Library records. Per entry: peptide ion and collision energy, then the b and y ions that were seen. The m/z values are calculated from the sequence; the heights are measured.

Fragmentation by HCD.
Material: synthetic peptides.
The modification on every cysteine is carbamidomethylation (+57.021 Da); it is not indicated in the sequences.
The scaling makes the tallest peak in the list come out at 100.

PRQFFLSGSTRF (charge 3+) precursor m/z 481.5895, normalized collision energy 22
166.086 4.5 y1
254.161 2.1 b2
255.637 1.7 y4^2
265.148 6.2 b4^2
284.148 1.5 y5^2
322.187 1.2 y2
327.664 25.1 y6^2
338.682 45.8 b5^2
384.206 8.5 y7^2
395.224 31.4 b6^2
423.235 6.5 y3
438.740 18.7 b7^2
457.740 0.6 y8^2
467.251 2.9 b8^2
510.267 16.1 y4
510.767 0.7 b9^2
529.288 18.3 b4
567.289 53.6 y5
654.321 100.0 y6
673.354 0.7 y11^2
676.357 55.4 b5
767.405 15.1 y7
789.441 18.4 b6
876.473 1.4 b7
914.473 0.8 y8
933.494 0.3 b8

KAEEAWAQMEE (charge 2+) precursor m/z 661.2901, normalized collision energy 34
148.060 100.0 y1
200.139 5.0 b2
277.103 27.1 y2
329.182 10.4 b3
358.174 10.1 b6^2
393.693 8.1 b7^2
408.144 19.0 y3
458.225 13.9 b4
523.242 4.4 b9^2
529.262 33.3 b5
715.341 47.7 b6
786.378 51.6 b7
914.437 79.2 b8
1045.477 15.8 b9

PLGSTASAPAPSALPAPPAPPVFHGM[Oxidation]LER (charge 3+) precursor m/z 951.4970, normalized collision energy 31
175.119 3.8 y1
211.144 6.3 b2
268.166 5.0 b3
304.162 0.7 y2
355.198 4.1 b4
379.684 1.0 y6^2
417.246 0.7 y3
453.219 1.3 y7^2
456.245 2.1 b5
527.282 4.8 b6
551.279 3.2 y9^2
564.281 1.1 y4
599.805 36.5 y10^2
614.314 3.9 b7
621.302 2.6 y5
635.324 2.8 y11^2
683.850 3.7 y12^2
685.352 13.5 b8
732.377 100.0 y13^2
758.361 2.8 y6
767.895 1.0 y14^2
782.404 2.4 b9
816.422 7.4 y15^2
853.441 15.3 b10
872.964 1.2 y16^2
905.430 2.4 y7
950.494 0.6 b11
1000.525 2.4 y19^2
1037.526 4.2 b12
1084.570 3.8 y21^2
1101.551 3.3 y9
1108.563 9.9 b13
1120.088 0.9 y22^2
1163.604 0.7 y23^2
1198.604 14.9 y10
1199.123 0.7 y24^2
1221.647 10.4 b14
1269.641 2.5 y11
1318.700 0.7 b15
1321.673 0.8 y27^2
1366.694 9.7 y12
1389.737 6.9 b16
1463.746 13.4 y13
1534.783 1.5 y14
1631.836 7.2 y15
1654.880 0.5 b19

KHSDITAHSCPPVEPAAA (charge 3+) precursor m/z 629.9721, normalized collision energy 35
161.092 45.5 y2
232.129 7.1 y3
266.161 10.1 b2
329.182 49.9 y4
353.193 2.1 b3
445.728 2.9 b8^2
458.225 2.2 y5
468.220 7.8 b4
489.244 2.3 b9^2
569.259 59.8 b10^2
581.304 4.7 b5
617.785 56.4 b11^2
666.312 19.3 b12^2
682.352 2.2 b6
715.846 48.6 b13^2
753.389 5.6 b7
780.367 100.0 b14^2
864.412 4.5 b16^2
890.448 8.1 b8
977.480 4.3 b9
1137.511 19.3 b10

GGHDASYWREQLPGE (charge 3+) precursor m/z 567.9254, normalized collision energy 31
148.060 19.0 y1
205.082 7.1 y2
252.109 10.1 b3
302.135 96.5 y3
367.136 11.1 b4
415.219 3.3 y4
438.173 9.9 b5
515.728 3.2 b9^2
525.205 4.3 b6
580.249 8.9 b10^2
644.279 100.0 b11^2
688.269 2.6 b7
700.821 45.0 b12^2
777.858 5.1 b14^2
828.421 1.1 y7
874.348 1.3 b8
1014.500 1.1 y8
1159.492 1.5 b10
1287.550 3.3 b11

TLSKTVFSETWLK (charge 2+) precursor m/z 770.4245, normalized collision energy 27
147.113 26.4 y1
215.139 23.4 b2
260.197 25.1 y2
302.171 9.7 b3
430.266 16.4 b4
446.276 11.0 y3
531.314 20.9 b5
547.324 11.3 y4
619.843 21.7 y10^2
630.382 12.1 b6
663.359 71.2 y11^2
676.366 7.0 y5
719.901 5.5 y12^2
763.398 32.7 y6
777.451 9.3 b7
864.483 4.9 b8
910.467 55.3 y7
993.525 5.9 b9
1009.535 47.9 y8
1094.573 12.3 b10
1110.583 100.0 y9
1238.678 13.3 y10
1280.652 8.1 b11
1325.710 33.5 y11
1393.736 6.6 b12

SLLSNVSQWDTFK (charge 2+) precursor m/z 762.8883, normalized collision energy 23
147.113 17.3 y1
201.123 81.9 b2
294.181 6.6 y2
314.207 31.8 b3
395.229 13.4 y3
401.239 15.2 b4
510.256 18.0 y4
515.282 8.4 b5
606.288 8.7 y10^2
614.351 28.5 b6
662.830 41.4 y11^2
696.335 23.2 y5
701.383 7.9 b7
719.372 8.3 y12^2
824.394 15.0 y6
829.441 5.5 b8
911.426 100.0 y7
1010.494 21.3 y8
1015.521 7.0 b9
1124.537 19.2 y9
1211.569 50.9 y10
1324.653 14.2 y11

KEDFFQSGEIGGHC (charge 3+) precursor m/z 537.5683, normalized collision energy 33
179.048 22.0 y1
187.068 12.2 y3^2
187.090 0.8 b3^2
215.579 1.4 y4^2
258.145 7.5 b2
272.121 7.3 y5^2
316.107 40.8 y2
334.158 2.3 b5^2
365.153 0.7 y7^2
373.129 17.2 y3
373.172 8.6 b3
398.187 1.9 b6^2
430.150 100.0 y4
441.703 1.1 b7^2
520.240 44.6 b4
543.234 46.4 y5
667.309 30.1 b5
672.277 8.4 y6
729.298 17.6 y7
795.367 8.3 b6
816.331 24.7 y8
882.399 3.1 b7
939.421 4.6 b8
944.389 0.8 y9
1068.463 9.2 b9

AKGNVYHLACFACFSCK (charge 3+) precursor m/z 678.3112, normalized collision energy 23
147.113 9.3 y1
200.139 15.0 b2
307.143 5.0 y2
385.701 20.0 b7^2
394.175 4.9 y3
442.243 19.4 b8^2
460.194 2.1 y7^2
470.272 3.7 b5
477.761 16.5 b9^2
540.209 5.6 y8^2
541.244 5.7 y4
557.777 11.5 b10^2
631.311 11.1 b11^2
632.270 2.5 y10^2
633.336 6.7 b6
666.830 10.2 b12^2
700.799 7.0 y11^2
701.275 12.9 y5
746.845 4.9 b13^2
770.394 16.1 b7
772.312 14.3 y6
782.331 10.9 y12^2
820.379 3.2 b14^2
863.895 3.0 b15^2
883.478 4.1 b8
888.886 5.5 y14^2
917.397 100.0 y15^2
919.380 13.5 y7
943.910 3.1 b16^2
1079.411 13.8 y8
1150.448 17.8 y9
1263.532 6.2 y10
1400.591 2.3 y11

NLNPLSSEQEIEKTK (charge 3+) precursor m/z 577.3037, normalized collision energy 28
147.113 2.6 y1
228.134 34.3 b2
248.160 4.0 y2
309.695 0.3 y5^2
342.177 7.5 b3
376.255 4.0 y3
438.245 0.9 y7^2
439.230 0.4 b4
502.767 0.6 y8^2
505.298 3.8 y4
546.283 2.8 y9^2
589.799 10.2 y10^2
618.382 3.5 y5
646.341 7.3 y11^2
694.867 100.0 y12^2
747.425 3.1 y6
751.888 81.4 y13^2
808.430 3.6 y14^2
875.483 2.8 y7
983.479 0.3 b9
1004.526 1.6 y8
1091.558 4.5 y9
1178.590 12.0 y10
1291.674 1.4 y11
1388.727 0.3 y12

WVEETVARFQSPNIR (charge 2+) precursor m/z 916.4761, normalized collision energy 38
175.119 100.0 y1
286.155 47.3 b2
415.198 35.4 b3
499.299 27.4 y4
586.331 23.5 y5
644.860 58.8 y11^2
709.381 61.4 y12^2
861.458 56.9 y7
1246.621 20.6 b10
1333.654 18.5 b11
1544.749 26.7 b13